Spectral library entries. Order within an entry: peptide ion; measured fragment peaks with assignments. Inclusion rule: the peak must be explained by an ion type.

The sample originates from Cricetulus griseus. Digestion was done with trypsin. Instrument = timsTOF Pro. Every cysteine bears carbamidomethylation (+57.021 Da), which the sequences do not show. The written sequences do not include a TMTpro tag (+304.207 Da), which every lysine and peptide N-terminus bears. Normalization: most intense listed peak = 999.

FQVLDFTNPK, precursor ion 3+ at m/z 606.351
120.082	999	immonium F
305.214	118	whole tag
424.284	49	a1
451.317	341	y1
452.284	130	b1
548.373	599	y2
552.338	44	a2
580.339	706	b2
645.392	20	y3-NH3
661.403	31	b3-H2O
662.395	57	b3-NH3
679.407	543	b3
746.431	25	y4-NH3
763.457	35	y4
775.478	14	b4-NH3
792.493	121	b4
907.523	305	b5
910.521	18	y5
Estimated confidence: 0.99